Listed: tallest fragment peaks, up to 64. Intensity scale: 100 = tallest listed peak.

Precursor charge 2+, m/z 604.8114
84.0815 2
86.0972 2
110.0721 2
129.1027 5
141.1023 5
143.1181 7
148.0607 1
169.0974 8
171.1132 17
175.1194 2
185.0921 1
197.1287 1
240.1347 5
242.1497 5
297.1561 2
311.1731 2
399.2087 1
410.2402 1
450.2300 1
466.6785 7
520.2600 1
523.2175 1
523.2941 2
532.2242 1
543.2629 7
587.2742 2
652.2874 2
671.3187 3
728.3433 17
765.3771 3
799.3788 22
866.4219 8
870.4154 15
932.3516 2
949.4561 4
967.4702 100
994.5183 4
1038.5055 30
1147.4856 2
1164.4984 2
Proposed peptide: AVAPAAGQGSHSR
Est. probability: 99%
Modified residues: none
Calculated monoisotopic mass: 1207.6058 Da
Precursor error: +2.0 ppm
Share of listed intensity explained: 84%
Protein match: Polypeptide N-acetylgalactosaminyltransferase 10 (GALNT10, Q86SR1)
Protein positions: 46-58
Organism: Homo sapiens
Precursor neutral mass: 1207.608 Da
Order taken from the database: A1-V2, G9-S10, H11-S12
Peak labels: 110.07 is immonium H | 141.10 is internal AP-CO | 143.12 is a(2) | 169.10 is internal AP | 171.11 is b(2) | 175.12 is y(1) | 240.13 is internal APA | 242.15 is b(3) | 297.16 is internal PAAG | 311.17 is internal APAA | 399.21 is y(3) | 410.24 is b(5) | 543.26 is y(5) | 671.32 is y(6) | 728.34 is y(7) | 799.38 is y(8) | 870.42 is y(9) | 949.46 is y(10)-H2O | 967.47 is y(10) | 1038.51 is y(11)

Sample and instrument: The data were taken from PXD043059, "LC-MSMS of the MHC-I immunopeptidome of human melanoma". organism=Homo sapiens. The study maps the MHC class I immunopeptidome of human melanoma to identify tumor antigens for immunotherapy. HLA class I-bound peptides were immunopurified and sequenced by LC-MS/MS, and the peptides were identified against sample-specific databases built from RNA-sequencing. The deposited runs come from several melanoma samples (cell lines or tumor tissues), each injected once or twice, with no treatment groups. Experimental condition: extract: MHC class I immunoprecipitated peptides. The samples were not digested with a protease. The data come from orbitrap.